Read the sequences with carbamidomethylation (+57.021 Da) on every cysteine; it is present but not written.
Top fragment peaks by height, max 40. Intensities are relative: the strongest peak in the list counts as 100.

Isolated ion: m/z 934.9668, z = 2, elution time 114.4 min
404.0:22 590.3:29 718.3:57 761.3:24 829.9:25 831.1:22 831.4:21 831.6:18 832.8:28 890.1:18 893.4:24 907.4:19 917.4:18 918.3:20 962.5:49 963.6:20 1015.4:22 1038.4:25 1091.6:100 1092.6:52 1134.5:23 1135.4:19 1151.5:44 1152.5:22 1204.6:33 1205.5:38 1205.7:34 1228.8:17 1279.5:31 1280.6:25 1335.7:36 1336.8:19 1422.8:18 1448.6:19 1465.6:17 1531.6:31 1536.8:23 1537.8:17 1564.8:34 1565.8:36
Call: GFQNSMIEMIQSVVTGK [99%]
Modifications: none | Chemical formula: C80H133N21O26S2 | Bonds covered: 12 of 16 | Precursor neutral mass: 1867.919 Da
Fragment matches:
404.0 22 ?
590.3 29 y6
718.3 57 y7
761.3 24 b7-NH3
829.9 25 ?
831.1 22 ?
831.4 21 y8
831.6 18 ?
832.8 28 y15(2+)
890.1 18 ?
893.4 24 ?
907.4 19 b8
917.4 18 ?
918.3 20 ?
962.5 49 y9
963.6 20 y9 13C
1015.4 22 ?
1038.4 25 b9
1091.6 100 y10
1092.6 52 y10 13C
1134.5 23 b10-NH3
1135.4 19 b10-NH3 13C
1151.5 44 b10
1152.5 22 b10 13C
1204.6 33 y11
1205.5 38 ?
1205.7 34 ?
1228.8 17 ?
1279.5 31 b11
1280.6 25 b11 13C
1335.7 36 y12
1336.8 19 y12 13C
1422.8 18 y13
1448.6 19 b13-NH3
1465.6 17 b13
1531.6 31 ?
1536.8 23 y14
1537.8 17 y14 13C
1564.8 34 b14
1565.8 36 b14 13C

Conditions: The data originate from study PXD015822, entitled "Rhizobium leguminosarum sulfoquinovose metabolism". The biological source of the sample is Rhizobium cf. leguminosarum. The digesting enzyme was trypsin. Acquired on LTQ Orbitrap Elite with CID. Fragment tolerance: 0.5 m/z.